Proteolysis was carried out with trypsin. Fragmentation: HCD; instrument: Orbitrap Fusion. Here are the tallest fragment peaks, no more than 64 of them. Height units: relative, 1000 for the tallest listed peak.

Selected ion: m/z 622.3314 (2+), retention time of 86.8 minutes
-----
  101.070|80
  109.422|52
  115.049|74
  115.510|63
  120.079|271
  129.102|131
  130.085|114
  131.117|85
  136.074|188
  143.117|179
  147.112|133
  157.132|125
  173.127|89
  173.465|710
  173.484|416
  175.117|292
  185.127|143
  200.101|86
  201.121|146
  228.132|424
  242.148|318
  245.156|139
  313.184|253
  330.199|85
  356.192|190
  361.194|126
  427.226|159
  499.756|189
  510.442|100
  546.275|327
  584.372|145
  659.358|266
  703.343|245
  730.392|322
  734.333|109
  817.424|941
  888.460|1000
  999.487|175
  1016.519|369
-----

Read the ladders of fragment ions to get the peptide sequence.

A neutral mass of 1242.648 Da follows from the precursor at m/z 622.3314 with charge 2+.

From the C-terminus, the y series, with water plus one proton (19.018) as its origin:
y1 175.117: +156.099 = R
y2 361.194: +186.077 = W
y4 546.275: +185.081 = a gap that may be A + N, or G + Q (this step gives no order)
y5 659.358: +113.083 = L/I
y6 730.392: +71.034 = A
y7 817.424: +87.032 = S
y8 888.460: +71.036 = A
y9 1016.519: +128.059 = Q
Going from the last y ion to the whole peptide (MH+): 227.14 = a gap that may be A + R, or L/I + N, or Q + V (this step gives no order)

Reading from the N-terminal end, the b series starts at a proton (1.007):
b(n) 115.049: +114.042 = perhaps N, or G + G
b(n) 228.132: +113.083 = L/I
b(n) 356.192: +128.060 = Q
b(n) 427.226: +71.034 = A

From these steps alone: <114.042>LQASAL<185.081>WR. Each L may be isoleucine.

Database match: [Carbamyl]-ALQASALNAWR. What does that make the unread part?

114.042 = [Carbamyl]-A (calculated 114.043)
185.081 = NA (calculated 185.080)
Peptide mass: 1242.647 Da (calculated).

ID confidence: 85%
Peak identities: 101.070 = imm Q; 115.049 = b1+; 157.132 = int(AL-CO); 175.117 = y1+; 185.127 = int(AL); 200.101 = int(QA); 228.132 = b2+; 242.148 = int(LQ); 313.184 = int(LQA); 356.192 = b3+; 361.194 = y2+; 427.226 = b4+; 499.756 = y9-H2O++; 546.275 = y4+; 659.358 = y5+; 730.392 = y6+; 817.424 = y7+; 888.460 = y8+; 999.487 = y9-NH3+; 1016.519 = y9+